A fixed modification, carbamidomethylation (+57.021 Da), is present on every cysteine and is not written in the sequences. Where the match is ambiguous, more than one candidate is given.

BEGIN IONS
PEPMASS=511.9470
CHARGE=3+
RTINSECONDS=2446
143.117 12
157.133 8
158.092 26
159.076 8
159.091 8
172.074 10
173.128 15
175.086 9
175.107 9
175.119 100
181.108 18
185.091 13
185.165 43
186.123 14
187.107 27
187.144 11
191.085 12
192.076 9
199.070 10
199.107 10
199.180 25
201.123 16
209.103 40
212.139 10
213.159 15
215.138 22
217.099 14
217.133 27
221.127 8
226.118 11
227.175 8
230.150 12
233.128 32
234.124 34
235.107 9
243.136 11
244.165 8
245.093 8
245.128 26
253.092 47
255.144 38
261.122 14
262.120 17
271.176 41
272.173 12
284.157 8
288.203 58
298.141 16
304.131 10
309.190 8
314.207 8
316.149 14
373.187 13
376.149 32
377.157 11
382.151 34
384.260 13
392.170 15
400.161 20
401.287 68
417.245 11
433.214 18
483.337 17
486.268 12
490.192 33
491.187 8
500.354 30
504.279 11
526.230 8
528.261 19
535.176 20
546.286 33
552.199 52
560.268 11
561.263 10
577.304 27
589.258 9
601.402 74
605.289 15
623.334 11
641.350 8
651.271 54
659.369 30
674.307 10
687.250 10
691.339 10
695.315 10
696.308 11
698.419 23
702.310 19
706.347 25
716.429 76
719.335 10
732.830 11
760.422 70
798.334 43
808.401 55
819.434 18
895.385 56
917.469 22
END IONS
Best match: KTPYDNVDTVLIR - confident, 99%
Modified residues: none
Chemical formula: C68H112N18O22
Monoisotopic mass: 1532.8199 Da
Precursor error: -0.4 ppm
Matched intensity: 32%
Protein match: Isocitrate dehydrogenase [NAD] subunit 2, mitochondrial (MMYC01_204388, A0A175W8K1)
Protein positions: 154-166
Taxon: Madurella mycetomatis
Observed mass: 1532.819 Da
Residues the ladder does not order: K1-T2, P3-D5
Ions assigned:
| m/z | ion |
|---|---|
| 158.092 | y1-NH3 |
| 175.119 | y1 |
| 212.139 | b2-H2O |
| 230.150 | b2 |
| 271.176 | y2-NH3 |
| 288.203 | y2 |
| 298.141 | VDT-H2O internal |
| 309.190 | b3-H2O |
| 314.207 | TVL internal |
| 316.149 | VDT internal |
| 376.149 | PYD internal |
| 384.260 | y3-NH3 |
| 401.287 | y3 |
| 490.192 | PYDN internal |
| 500.354 | y4 |
| 589.258 | PYDNV internal |
| 601.402 | y5 |
| 605.289 | b5 |
| 691.339 | a6 |
| 698.419 | y6-H2O |
| 702.310 | b6-NH3 |
| 716.429 | y6 |
| 719.335 | b6 |

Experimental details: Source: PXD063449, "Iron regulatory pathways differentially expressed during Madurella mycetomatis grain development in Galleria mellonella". Sample organism: Madurella mycetomatis. Sample details: strain: MM55; material: mycelia; treatment: iron limitation; time: 7 days; medium: iron-deplete yeast nitrogen base with glucose and glutamine, pH 6.5; extract: SDS lysate, FASP tryptic digest. Proteolytic enzyme: trypsin. MS/MS on Q Exactive, fragmentation by HCD.